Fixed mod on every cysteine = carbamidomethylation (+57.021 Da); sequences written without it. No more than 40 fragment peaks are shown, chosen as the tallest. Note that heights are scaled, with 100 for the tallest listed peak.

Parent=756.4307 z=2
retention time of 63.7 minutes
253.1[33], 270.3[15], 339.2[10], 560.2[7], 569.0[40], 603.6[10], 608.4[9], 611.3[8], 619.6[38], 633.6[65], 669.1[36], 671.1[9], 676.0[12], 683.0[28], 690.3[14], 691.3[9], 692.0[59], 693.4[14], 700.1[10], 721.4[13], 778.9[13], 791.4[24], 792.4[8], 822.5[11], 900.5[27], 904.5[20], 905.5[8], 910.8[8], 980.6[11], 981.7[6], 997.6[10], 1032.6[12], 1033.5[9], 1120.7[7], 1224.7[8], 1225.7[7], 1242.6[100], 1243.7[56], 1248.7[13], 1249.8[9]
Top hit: LRPLQITSAREVE
Posterior probability: 99%
Mods: none | Chemical formula: C65H114N20O21 | Calculated mass: 1510.8467 Da | Error: +0.1 ppm | Explained intensity: 66% | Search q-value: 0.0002 | Taxon: Schizosaccharomyces pombe | Neutral mass: 1510.847 Da | Order not fixed by the main ion series: P3-L4, S8-A9
Fragment annotation:
253.1[33] (b2-NH3), 270.3[15] (b2), 339.2[10] (a3), 560.2[7] (n/a), 569.0[40] (b10++), 603.6[10] (n/a), 608.4[9] (b5), 611.3[8] (n/a), 619.6[38] (n/a), 633.6[65] (b11++), 669.1[36] (n/a), 671.1[9] (n/a), 676.0[12] (n/a), 683.0[28] (b12++), 690.3[14] (y6), 691.3[9] (n/a), 692.0[59] (n/a), 693.4[14] (n/a), 700.1[10] (y12++), 721.4[13] (b6), 778.9[13] (n/a), 791.4[24] (y7), 792.4[8] (y7 M+1), 822.5[11] (b7), 900.5[27] (n/a), 904.5[20] (y8), 905.5[8] (y8 M+1), 910.8[8] (n/a), 980.6[11] (b9), 981.7[6] (b9 M+1), 997.6[10] (n/a), 1032.6[12] (y9), 1033.5[9] (y9 M+1), 1120.7[7] (n/a), 1224.7[8] (y11-H2O), 1225.7[7] (n/a), 1242.6[100] (y11), 1243.7[56] (y11 M+1), 1248.7[13] (b11-NH3), 1249.8[9] (b11-NH3 M+1)

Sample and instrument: The sample comes from Schizosaccharomyces pombe OY26. Proteins were subjected to digestion with Glu-C. Instrument: LTQ Orbitrap Elite, CID. Low-resolution MS/MS; allow 0.5 m/z on fragment masses.